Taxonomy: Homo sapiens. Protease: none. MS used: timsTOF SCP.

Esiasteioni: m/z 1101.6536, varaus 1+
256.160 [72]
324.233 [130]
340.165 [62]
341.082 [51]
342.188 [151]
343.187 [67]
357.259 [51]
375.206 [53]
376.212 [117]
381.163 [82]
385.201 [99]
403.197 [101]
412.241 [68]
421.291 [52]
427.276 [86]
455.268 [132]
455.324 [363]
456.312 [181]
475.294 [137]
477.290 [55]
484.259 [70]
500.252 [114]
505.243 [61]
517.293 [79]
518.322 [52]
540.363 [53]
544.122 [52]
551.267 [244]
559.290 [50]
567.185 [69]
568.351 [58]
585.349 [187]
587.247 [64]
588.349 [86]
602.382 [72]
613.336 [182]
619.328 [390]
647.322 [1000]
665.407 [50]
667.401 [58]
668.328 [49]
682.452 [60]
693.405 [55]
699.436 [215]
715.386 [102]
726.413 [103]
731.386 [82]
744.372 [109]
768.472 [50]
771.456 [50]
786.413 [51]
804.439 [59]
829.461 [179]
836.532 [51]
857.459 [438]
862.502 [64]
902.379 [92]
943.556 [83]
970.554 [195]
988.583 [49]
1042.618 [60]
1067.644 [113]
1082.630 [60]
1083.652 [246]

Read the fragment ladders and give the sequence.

The neutral mass is 1100.646 Da for the 1+ precursor at m/z 1101.6536.

y-ion ladder, read starting at the C-terminus, from H2O plus a proton (19.018):
y 455.324: +436.306 = an unassigned stretch
y 602.382: +147.058 = F
y 699.436: +97.054 = P
y 862.502: +163.066 = Y
Interval from the last y ion to the full peptide (MH+): 239.15 = an unassigned stretch

The b series goes from the N-terminus, and its starting value is a proton (1.007):
b 403.197: +402.190 = an unassigned stretch
b 500.252: +97.055 = P
b 647.322: +147.070 = F
b 744.372: +97.050 = P
b 857.459: +113.087 = L/I
b 970.554: +113.095 = L/I
What remains between the final b ion and the whole peptide (MH+, less water)? 113.09 = L/I

These steps get as far as [239.15 Da]YPFPLLL, leaving the gaps open. L stands for leucine or isoleucine, which have the same mass.

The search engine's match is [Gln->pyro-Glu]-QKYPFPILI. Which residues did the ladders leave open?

239.15: [Gln->pyro-Glu]-QK, 239.127 by calculation
Total: 1100.627 Da calculated, 1100.646 Da from the precursor.

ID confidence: 99%
Fragment matches: y4 (455.32); y5 (602.38); y6 (699.44); y7 (862.50); b3 (403.20); b4 (500.25); b5 (647.32); b6 (744.37); b7 (857.46); b8 (970.55); a3 (375.21); a5 (619.33); a7 (829.46); int. PIL (324.23); int. PFPI (455.27); int. YPFP (505.24); int. PFPIL (568.35)